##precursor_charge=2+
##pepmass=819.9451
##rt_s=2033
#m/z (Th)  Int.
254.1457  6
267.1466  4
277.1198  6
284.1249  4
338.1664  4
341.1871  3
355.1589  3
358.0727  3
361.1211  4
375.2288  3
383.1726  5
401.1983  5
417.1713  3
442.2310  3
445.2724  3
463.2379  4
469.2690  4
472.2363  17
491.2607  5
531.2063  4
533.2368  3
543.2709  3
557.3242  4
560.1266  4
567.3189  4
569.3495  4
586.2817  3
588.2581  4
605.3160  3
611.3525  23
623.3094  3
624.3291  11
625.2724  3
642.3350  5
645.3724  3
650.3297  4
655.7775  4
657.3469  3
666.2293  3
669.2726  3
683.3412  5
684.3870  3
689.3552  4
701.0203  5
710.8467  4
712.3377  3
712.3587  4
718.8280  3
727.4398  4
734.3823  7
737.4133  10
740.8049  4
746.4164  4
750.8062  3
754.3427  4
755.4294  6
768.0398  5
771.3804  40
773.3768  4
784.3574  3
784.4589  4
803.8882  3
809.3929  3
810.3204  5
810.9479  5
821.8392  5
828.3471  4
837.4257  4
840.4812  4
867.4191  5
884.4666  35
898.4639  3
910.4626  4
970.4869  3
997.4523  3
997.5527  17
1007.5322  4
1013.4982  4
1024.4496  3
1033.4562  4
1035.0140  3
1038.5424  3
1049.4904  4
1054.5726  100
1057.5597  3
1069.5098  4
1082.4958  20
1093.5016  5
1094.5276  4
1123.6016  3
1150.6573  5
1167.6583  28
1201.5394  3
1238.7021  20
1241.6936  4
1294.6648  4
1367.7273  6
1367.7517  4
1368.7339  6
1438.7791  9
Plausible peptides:
  TVAEALGILC[+57.0215]PNGPVK - confident, 99%
Formula: C72H123N19O22S; Mass error: -3.3 ppm; Cleavages seen: 9 of 15; Order not shown by the fragments: T1-V2, P11-K16
Annotation:
611.3525	y6
771.3804	y7
884.4666	y8
997.5527	y9
1054.5726	y10
1167.6583	y11
1238.7021	y12
1367.7273	y13
1438.7791	y14
401.1983	b4
472.2363	b5
642.3350	b7
755.4294	b8
754.3427	y7-NH3
254.1457	b3-H2O
567.3189	b6-H2O
624.3291	b7-H2O
737.4133	b8-H2O
727.4398	a8
810.9479	prec-H2O(2+)
1368.7339	y13+i

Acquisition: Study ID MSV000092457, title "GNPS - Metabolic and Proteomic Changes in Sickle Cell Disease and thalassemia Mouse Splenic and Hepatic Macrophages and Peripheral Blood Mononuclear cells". The material is from Mus musculus. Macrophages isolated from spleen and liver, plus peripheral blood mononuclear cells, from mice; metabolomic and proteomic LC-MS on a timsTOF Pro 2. Sample conditions: material: spleen macrophages; health: beta-thalassemia; genotype: Hbbth3/+ (heterozygous beta1/beta2 globin deletion). Protein cleavage by trypsin. Recorded on timsTOF Pro 2.